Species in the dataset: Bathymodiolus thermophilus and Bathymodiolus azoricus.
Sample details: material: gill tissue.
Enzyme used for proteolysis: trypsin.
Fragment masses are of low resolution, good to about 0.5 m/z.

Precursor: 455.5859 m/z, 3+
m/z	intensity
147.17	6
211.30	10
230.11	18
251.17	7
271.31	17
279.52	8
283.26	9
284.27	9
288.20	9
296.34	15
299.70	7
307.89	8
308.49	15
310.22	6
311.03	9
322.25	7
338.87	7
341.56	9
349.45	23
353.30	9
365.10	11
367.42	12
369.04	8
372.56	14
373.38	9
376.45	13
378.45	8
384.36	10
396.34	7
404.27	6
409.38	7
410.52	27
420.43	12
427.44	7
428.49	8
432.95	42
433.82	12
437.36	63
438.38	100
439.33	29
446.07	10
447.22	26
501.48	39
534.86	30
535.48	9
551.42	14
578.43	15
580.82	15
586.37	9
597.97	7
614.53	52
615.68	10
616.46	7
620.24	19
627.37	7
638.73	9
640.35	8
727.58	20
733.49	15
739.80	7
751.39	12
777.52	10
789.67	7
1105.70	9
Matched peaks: 147.17 -> y1 +K | 373.38 -> y3 +II | 501.48 -> y4 +Q | 614.53 -> y5 +I | 307.89 -> y5(2+) | 727.58 -> y6 +I | 551.42 -> b5 | 751.39 -> b7 +SI | 376.45 -> b7(2+) | 432.95 -> b8(2+) +I | 1105.70 -> b10 +QI | 367.42 -> b7-H2O(2+) | 615.68 -> y5+i
Rank 1: DYSNASIIQIIK
P(correct): 0.99
Modifications: none; Chemical formula: C61H101N15O20; Calculated mass: 1363.7347 Da; Backbone bonds with an ion: 7 of 11; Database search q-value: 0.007; Observed mass: 1363.736 Da